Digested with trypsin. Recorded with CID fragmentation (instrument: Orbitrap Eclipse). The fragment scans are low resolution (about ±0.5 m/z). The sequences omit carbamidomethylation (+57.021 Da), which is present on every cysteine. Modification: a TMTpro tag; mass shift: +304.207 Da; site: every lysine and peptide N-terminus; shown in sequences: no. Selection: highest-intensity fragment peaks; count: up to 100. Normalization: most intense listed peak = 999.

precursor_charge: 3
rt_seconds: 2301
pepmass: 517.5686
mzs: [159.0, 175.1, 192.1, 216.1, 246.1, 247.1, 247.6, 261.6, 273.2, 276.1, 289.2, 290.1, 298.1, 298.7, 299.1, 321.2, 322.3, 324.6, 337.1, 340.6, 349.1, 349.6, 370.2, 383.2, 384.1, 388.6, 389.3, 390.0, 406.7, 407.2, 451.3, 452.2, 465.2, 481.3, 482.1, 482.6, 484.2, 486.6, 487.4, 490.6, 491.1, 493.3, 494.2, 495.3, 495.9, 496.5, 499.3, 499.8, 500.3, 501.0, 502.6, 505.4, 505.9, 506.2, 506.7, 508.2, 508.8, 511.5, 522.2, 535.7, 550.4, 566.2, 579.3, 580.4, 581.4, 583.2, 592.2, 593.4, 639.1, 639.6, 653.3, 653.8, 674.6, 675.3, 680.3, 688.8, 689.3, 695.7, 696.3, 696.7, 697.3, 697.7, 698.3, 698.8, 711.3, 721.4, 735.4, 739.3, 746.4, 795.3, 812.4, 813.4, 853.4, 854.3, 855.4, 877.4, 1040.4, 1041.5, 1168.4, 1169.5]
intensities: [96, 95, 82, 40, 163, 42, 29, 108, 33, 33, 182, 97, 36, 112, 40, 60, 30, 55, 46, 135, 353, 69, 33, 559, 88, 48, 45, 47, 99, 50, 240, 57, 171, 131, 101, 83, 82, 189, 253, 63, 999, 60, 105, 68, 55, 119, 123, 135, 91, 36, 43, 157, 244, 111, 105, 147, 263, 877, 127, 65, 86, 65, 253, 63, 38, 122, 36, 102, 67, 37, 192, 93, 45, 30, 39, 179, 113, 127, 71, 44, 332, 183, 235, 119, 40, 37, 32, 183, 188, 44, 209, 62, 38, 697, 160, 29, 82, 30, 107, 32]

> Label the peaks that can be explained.
511.5 -> prec-H2O^3, 854.3 -> b(5), 383.2 -> y(3), 349.1 -> y(5)^2, 697.3 -> y(5), 579.3 -> b(3), 812.4 -> y(6), 653.3 -> b(8)^2, 486.6 -> y(7)^2, 739.3 -> b(4), 688.8 -> b(9)^2, 465.2 -> b(1), 246.1 -> y(2), 855.4 -> b(5) M+1, 522.2 -> b(2), 1168.4 -> b(7), 494.2 -> a(2) or y(4)-NH3, 406.7 -> y(6)^2, 159.0 -> imm. W, 175.1 -> y(1), 384.1 -> y(3) M+1, 1040.4 -> b(6), 192.1 -> y(3)^2, 580.4 -> b(3) M+1, 813.4 -> y(6) M+1, 493.3 -> y(4)-H2O, 795.3 -> y(6)-NH3, 711.3 -> a(4), 1169.5 -> b(7) M+1, 1041.5 -> b(6) M+1

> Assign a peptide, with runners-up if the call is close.
- CGGCDWQHAR	very high

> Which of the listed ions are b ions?
b1, b2, b3, b4, b5, b6, b7, b8 and b9.

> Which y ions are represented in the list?
y1, y2, y3, y5, y6 and y7.

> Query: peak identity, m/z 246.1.
The ion y(2) gives the peak at m/z 246.1; it corresponds to the last 2 residues (AR), charge 1+.